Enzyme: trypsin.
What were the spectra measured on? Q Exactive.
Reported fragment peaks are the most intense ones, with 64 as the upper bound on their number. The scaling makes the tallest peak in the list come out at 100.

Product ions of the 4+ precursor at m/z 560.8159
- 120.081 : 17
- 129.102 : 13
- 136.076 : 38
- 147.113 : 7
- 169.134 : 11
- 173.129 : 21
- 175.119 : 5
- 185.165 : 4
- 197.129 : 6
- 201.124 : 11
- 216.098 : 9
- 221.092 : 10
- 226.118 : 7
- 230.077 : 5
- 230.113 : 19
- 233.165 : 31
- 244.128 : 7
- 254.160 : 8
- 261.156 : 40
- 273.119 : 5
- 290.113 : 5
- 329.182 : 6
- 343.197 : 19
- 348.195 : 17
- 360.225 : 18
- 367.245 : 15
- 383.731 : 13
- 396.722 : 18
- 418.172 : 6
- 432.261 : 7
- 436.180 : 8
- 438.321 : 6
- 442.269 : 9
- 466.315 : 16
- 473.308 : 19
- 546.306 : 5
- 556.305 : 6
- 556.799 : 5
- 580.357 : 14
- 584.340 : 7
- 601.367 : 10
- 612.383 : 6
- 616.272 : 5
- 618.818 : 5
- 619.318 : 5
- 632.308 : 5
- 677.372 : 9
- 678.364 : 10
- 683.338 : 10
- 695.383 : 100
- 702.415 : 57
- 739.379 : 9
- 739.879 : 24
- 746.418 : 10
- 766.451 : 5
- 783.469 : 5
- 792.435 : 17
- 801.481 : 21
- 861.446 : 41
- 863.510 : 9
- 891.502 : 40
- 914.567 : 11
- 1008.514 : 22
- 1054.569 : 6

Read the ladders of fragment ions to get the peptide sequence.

The precursor sits at m/z 560.8159 with charge 4+, so the neutral mass is 2239.234 Da.

In the y series, reading runs from the C-terminus and begins at water plus a proton (19.018):
y1 147.113: +128.095 = K
y2 261.156: +114.043 = N
y3 360.225: +99.069 = V
y4 473.308: +113.083 = L/I
y5 601.367: +128.059 = Q
y6 702.415: +101.048 = T
y7 801.481: +99.066 = V
y8 914.567: +113.086 = L/I
Last y ion to whole peptide (MH+): 1325.67 = a stretch of undetermined residues

b fragments, read from the N-terminus, starting with one proton (1.007):
b2 254.160: +253.153 = a gap (could be P + R, in either order)
b3 367.245: +113.085 = L/I
b4 466.315: +99.070 = V
b5 580.357: +114.042 = N
b6 695.383: +115.026 = D
b7 792.435: +97.052 = P
b8 891.502: +99.067 = V
b9 1054.569: +163.067 = Y

Between the cleavages of b 1054.569 and y 914.567, by the precursor mass: 272.11 = a stretch of undetermined residues

What the steps support is <253.153>LVNDPVY<272.11>LVTQLVNK; they leave the rest open. L stands for leucine or isoleucine, which have the same mass.

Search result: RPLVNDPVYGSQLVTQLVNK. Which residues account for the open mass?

Gap 253.153 -> RP (253.154)
Gap 272.11 -> GSQ (272.112)
Peptide mass: 2239.232 Da (calculated).

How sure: 99%
Interpreted peaks: 129.102 y1-H2O; 136.076 immonium Y; 147.113 y1; 169.134 int(PV-CO); 173.129 int(VT-CO); 175.119 b3-H2O++; 197.129 int(PV); 201.124 int(VT); 216.098 int(SQ); 221.092 int(YG); 230.077 int(ND); 230.113 int(TQ); 244.128 y2-NH3; 254.160 b2; 261.156 y2; 273.119 int(GSQ); 329.182 int(SQL); 343.197 y3-NH3; 348.195 b6++; 360.225 y3; 367.245 b3; 396.722 b7++; 436.180 int(YGSQ); 438.321 a4; 442.269 int(QLVT); 466.315 b4; 473.308 y4; 580.357 b5; 584.340 y5-NH3; 601.367 y5; 632.308 int(PVYGSQ); 677.372 b6-H2O; 678.364 b6-NH3; 695.383 b6; 702.415 y6; 783.469 y7-H2O; 792.435 b7; 801.481 y7; 863.510 a8; 891.502 b8; 914.567 y8; 1054.569 b9